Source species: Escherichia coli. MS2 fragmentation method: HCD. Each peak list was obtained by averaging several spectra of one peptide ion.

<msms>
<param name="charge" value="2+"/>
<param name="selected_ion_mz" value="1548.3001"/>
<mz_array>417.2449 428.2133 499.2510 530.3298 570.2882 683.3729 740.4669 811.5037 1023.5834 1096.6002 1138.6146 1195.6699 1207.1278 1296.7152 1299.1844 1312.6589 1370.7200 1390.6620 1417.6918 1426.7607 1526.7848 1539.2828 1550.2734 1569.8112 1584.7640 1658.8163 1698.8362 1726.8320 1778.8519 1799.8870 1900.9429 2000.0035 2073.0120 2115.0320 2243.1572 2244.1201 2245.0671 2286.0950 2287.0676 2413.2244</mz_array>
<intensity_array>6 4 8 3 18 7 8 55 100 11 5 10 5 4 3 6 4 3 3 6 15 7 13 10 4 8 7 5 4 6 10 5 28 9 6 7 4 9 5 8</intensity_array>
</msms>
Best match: AGDIAAAIGLKDVTTGDTLC(pam)DPDAPIILER (0.99)
Formula: C133H223N35O47S
Matched intensity: 83%
Cleavages seen: 18 of 29
Fragment matches: [(1023.5834, "y9"), (811.5037, "y7"), (2073.0120, "b21"), (570.2882, "b7"), (1526.7848, "y13"), (1096.6002, "b12"), (1195.6699, "b13"), (1569.8112, "b17"), (1900.9429, "y17"), (2115.0320, "y19"), (2413.2244, "y22"), (740.4669, "y6"), (499.2510, "b6"), (1539.2828, "parent-H2O^2"), (683.3729, "b8"), (1698.8362, "y15"), (1312.6589, "y11"), (1426.7607, "y27^2"), (1799.8870, "y16"), (417.2449, "y3"), (1138.6146, "y10"), (2000.0035, "y18"), (1207.1278, "y22^2"), (428.2133, "b5"), (1296.7152, "b14"), (1299.1844, "y24^2"), (530.3298, "y4")]